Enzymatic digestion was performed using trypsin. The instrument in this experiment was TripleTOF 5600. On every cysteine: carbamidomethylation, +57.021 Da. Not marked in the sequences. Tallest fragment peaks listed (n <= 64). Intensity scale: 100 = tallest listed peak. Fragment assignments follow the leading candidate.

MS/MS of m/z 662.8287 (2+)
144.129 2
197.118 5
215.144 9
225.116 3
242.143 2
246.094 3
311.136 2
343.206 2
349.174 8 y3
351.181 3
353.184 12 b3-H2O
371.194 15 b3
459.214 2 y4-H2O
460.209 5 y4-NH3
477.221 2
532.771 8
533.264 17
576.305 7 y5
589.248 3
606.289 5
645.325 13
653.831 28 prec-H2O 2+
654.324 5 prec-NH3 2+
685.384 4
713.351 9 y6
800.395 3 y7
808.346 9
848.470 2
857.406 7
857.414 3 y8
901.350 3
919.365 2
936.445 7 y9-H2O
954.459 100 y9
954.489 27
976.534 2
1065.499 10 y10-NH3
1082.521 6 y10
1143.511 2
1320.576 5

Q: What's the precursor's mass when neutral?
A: Neutral mass: 1323.643 Da; formula: (m/z − 1.00728) × 2.

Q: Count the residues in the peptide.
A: 12 residues.

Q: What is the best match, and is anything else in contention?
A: ELQPGSHVQSDK
Assignment confidence: firm, 99%
Close rivals: none close

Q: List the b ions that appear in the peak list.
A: b3.

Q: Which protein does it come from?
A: Choline dehydrogenase, mitochondrial (Chdh, Q8BJ64), residues 487 to 498.